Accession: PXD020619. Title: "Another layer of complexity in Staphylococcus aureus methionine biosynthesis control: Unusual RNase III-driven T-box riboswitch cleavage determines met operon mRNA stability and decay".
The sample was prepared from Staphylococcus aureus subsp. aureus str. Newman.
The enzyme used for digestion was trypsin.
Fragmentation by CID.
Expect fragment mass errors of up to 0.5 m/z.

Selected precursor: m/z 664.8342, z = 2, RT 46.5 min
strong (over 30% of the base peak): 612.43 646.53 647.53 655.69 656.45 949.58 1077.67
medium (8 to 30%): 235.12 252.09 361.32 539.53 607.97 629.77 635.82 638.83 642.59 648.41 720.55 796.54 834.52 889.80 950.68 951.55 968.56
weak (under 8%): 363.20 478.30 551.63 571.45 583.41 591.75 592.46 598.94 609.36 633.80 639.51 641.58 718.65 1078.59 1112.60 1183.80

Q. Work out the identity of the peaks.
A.
- 361.32: y3 +LTK
- 720.55: y6 +PFD
- 834.52: y7 +N
- 949.58: y8 +D
- 1077.67: y9 +K
- 539.53: y9^2
- 607.97: y10^2 +H
- 252.09: b2 +NH
- 609.36: b5 +KDN
- 968.56: b8 +PFD
- 598.94: y10-18^2
- 235.12: b2-17
- 363.20: b3-17
- 478.30: b4-17
- 951.55: b8-17
- 655.69: precursor-18^2
- 950.68: y8 iso1
- 1078.59: y9 iso1

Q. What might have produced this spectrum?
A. {"NHKDNPFDLTK": "99%"}

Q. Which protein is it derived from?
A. Catalase-like protein (katB, Q9L4S2), residues 272 to 282; it is shared, with other genes numbering 15.